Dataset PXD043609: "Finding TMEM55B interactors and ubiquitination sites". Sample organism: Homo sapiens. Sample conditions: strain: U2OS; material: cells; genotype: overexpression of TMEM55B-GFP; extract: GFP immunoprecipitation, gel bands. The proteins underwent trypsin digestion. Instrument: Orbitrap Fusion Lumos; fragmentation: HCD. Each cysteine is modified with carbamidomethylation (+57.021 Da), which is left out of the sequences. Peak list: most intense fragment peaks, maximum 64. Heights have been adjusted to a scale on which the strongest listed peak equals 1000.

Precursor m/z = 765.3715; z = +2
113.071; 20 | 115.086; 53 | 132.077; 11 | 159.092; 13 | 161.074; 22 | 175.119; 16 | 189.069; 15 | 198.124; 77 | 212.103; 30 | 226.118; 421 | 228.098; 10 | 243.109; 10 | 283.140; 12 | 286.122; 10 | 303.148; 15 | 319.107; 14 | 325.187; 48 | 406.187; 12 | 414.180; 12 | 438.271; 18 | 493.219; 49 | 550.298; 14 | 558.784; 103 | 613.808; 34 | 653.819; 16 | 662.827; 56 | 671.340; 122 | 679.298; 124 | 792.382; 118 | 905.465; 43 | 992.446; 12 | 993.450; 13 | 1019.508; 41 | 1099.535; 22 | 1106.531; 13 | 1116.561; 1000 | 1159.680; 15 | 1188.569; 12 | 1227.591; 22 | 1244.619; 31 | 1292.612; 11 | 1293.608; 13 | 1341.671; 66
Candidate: GMPQPNIIWSACR
How sure: near certain, 99%
Next best: n/a
Formula: C66H104N20O18S2
Precursor mass error: +0.4 ppm
Intensity explained: 92%
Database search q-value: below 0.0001
Protein match: Platelet-derived growth factor receptor beta (PDGFRB, P09619)
Residues: 440-452
Taxon: Homo sapiens
Order taken from the database: G1-M2, A11-C12
Assigned peaks:
mz,ion
175.119,y1
406.187,y3
493.219,y4
679.298,y5
792.382,y6
905.465,y7
1019.508,y8
1116.561,y9
558.784,y9++
1244.619,y10
1341.671,y11
671.340,y11++
189.069,b2
286.122,b3
414.180,b4
1099.535,y9-NH3
1227.591,y10-NH3
613.808,y10-H2O++
662.827,y11-NH3++
161.074,a2
198.124,internal PQ-CO
212.103,internal PN
226.118,internal PQ
319.107,internal SAC
325.187,internal PNI
438.271,internal PNII
550.298,internal PQPNI
159.092,immonium W